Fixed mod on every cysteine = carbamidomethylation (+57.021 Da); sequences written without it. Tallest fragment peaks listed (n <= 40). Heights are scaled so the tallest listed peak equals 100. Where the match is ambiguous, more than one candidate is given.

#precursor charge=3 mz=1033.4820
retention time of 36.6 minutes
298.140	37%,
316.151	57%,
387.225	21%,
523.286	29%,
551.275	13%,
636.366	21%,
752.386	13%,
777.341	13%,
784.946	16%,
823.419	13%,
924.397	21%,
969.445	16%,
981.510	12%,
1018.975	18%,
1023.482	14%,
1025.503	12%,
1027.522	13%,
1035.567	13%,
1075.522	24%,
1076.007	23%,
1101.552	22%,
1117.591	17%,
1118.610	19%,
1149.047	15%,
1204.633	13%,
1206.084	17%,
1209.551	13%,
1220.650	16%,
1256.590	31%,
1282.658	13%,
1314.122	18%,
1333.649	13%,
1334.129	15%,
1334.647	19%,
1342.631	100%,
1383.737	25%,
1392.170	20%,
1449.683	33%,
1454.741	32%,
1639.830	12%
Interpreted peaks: 777.34 [y6], 924.40 [y7], 1023.48 [y8], 1209.55 [y9], 969.45 [y15 2+], 1018.98 [y16 2+], 1075.52 [y17 2+], 1149.05 [y18 2+], 1206.08 [y19 2+], 1256.59 [y20 2+], 1314.12 [y21 2+], 1342.63 [y22 2+], 1392.17 [y23 2+], 1449.68 [y24 2+], 316.15 [b3], 1333.65 [y22-H2O 2+], 1334.13 [y22-NH3 2+], 298.14 [b3-H2O]
Top candidate: VTDVGDTNFLVDEQVEKWVFEEENEK (99%)
Theoretical neutral mass: 3097.4404 Da; Precursor error: -5.2 ppm; Intensity explained: 55%; Bonds covered: 14 of 25; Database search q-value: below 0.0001; Source protein: DNA-directed RNA polymerase subunit beta' (rpoC, Q1D7U2); Order not fixed by the main ion series: V1-T2, D12-K17, E21-K26

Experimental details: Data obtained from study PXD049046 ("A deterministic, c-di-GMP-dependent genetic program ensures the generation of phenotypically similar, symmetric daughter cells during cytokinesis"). The origin of the sample is Myxococcus xanthus. The protease used was trypsin. Setup: Orbitrap Exploris 480, HCD.